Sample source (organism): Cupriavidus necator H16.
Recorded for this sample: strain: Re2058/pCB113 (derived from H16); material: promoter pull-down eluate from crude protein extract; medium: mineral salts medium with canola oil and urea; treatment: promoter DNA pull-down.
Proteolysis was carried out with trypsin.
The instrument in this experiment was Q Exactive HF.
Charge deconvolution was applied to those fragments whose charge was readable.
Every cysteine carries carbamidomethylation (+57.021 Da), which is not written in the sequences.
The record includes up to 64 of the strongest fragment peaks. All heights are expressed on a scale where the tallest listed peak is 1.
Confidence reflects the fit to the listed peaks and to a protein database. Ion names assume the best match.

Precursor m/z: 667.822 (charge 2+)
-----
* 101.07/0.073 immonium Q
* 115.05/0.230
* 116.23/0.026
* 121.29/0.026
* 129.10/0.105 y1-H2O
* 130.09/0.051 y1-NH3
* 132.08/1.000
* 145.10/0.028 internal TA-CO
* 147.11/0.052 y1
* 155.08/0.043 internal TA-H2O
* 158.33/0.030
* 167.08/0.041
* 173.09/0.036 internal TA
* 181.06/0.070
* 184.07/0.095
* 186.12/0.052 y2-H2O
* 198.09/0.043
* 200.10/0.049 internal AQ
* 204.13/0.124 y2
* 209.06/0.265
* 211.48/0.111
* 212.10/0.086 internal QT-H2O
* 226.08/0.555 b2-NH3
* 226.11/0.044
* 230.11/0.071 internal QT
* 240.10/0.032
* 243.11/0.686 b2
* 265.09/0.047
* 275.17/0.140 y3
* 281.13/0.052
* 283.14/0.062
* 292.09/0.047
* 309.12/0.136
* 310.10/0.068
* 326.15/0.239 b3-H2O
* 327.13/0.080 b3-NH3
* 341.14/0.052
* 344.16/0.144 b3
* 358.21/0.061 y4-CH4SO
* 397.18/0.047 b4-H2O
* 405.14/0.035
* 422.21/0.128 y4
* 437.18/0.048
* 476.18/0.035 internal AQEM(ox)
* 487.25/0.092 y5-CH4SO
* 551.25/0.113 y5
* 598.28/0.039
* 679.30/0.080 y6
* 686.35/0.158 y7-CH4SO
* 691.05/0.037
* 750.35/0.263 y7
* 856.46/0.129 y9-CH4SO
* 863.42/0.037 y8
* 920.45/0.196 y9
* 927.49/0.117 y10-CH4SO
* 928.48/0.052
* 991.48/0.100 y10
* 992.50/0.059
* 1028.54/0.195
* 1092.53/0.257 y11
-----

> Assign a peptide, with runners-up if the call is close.
NQTAGLAQEM(ox)AGK (firm)

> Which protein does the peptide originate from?
Pilus assembly protein (H16_A0977, Q0KD01), residues 58 to 70 (not unique: other genes encoding it, 1).

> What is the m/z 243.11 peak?
That peak, m/z 243.11, is b2: the first 2 residues (NQ), charge 1+.